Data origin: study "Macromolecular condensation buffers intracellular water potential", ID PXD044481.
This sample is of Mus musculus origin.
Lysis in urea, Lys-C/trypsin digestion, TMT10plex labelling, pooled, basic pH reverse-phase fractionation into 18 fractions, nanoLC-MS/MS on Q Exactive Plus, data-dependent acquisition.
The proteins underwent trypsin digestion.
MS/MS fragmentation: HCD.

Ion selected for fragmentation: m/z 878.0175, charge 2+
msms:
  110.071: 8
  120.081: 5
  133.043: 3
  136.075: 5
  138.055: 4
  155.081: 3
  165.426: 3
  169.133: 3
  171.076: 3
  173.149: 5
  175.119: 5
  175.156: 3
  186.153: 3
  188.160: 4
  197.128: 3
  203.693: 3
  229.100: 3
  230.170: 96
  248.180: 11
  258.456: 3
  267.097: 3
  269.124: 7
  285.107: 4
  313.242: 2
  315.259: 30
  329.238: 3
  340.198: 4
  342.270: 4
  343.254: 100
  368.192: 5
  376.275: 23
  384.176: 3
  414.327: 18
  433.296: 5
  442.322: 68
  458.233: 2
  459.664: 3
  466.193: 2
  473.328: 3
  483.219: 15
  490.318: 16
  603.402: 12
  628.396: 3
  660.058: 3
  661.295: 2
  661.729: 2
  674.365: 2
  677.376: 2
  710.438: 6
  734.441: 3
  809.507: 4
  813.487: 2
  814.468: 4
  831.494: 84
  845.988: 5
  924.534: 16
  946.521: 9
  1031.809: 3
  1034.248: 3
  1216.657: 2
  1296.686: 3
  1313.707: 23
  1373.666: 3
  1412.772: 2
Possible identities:
  (tmt)-LVPGNVDPMLNK(tmt) (confidence 99%)
Theoretical neutral mass: 1754.0166 Da
Error: +2.2 ppm
Explained intensity: 80%
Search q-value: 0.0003
Neutral mass: 1754.020 Da
Order not shown by the fragments: G4-N5
Identified fragments: 155.081 [int PG], 169.133 [int VP-CO], 197.128 [int VP], 229.100 [int PM], 230.170 [whole tag], 269.124 [int PGN], 315.259 [a1], 343.254 [b1], 368.192 [int VPGN], 376.275 [y1], 414.327 [a2], 442.322 [b2], 483.219 [int PGNVD], 490.318 [y2], 603.402 [y3], 710.438 [b5], 734.441 [y4], 809.507 [b6], 814.468 [y5-NH3], 831.494 [y5], 924.534 [b7], 946.521 [y6], 1216.657 [y9], 1296.686 [y10-NH3], 1313.707 [y10], 1412.772 [y11]